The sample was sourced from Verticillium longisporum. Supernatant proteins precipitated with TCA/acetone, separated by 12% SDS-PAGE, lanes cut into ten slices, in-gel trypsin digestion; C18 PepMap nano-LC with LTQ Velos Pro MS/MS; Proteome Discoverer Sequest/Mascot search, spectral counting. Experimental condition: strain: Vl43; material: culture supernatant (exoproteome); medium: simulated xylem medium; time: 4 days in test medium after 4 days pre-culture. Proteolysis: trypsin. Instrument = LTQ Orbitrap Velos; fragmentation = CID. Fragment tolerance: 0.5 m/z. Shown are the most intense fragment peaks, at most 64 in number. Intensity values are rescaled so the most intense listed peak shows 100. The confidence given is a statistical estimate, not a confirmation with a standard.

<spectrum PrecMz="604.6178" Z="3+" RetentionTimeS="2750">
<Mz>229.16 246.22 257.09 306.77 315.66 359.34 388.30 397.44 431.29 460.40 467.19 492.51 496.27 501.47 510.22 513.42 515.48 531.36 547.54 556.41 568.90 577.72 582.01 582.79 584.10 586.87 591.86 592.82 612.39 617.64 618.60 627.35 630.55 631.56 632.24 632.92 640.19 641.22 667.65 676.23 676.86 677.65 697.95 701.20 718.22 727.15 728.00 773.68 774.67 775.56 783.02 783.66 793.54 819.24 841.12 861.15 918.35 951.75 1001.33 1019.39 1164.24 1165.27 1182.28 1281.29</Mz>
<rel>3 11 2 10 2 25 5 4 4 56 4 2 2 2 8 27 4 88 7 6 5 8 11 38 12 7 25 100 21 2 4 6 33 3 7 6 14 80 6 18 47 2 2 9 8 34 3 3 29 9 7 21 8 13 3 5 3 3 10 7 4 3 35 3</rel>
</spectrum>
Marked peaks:
246.22	y2+ +AR
359.34	y3+ +I
460.40	y4+ +T
531.36	y5+ +A
630.55	y6+ +V
793.54	y7+ +Y
397.44	y7++
951.75	y9+ +GT
556.41	y10++ +C(cam)
701.20	b6+
918.35	b8+ +C(cam)G
1019.39	b9+ +T
510.22	b9++
1182.28	b10+ +Y
591.86	b10++
641.22	b11++ +V
676.86	b12++ +A
727.15	b13++ +T
819.24	b15++ +IA
513.42	y5-H2O+
612.39	y6-H2O+
1001.33	b9-H2O+
582.79	b10-H2O++
783.66	y14-H2O++ or b14++
631.56	y6+ isotope
Peptide call: LN(deam)GNDWC(cam)GTYVATIAR
Posterior probability: 0.90
Alternatives: LNGN(deam)DWC(cam)GTYVATIAR (0.05)
Chemical formula: C78H118N22O26S
Theoretical neutral mass: 1810.8308 Da
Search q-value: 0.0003
Observed mass: 1810.832 Da
Residues the ladder does not order: L1-W6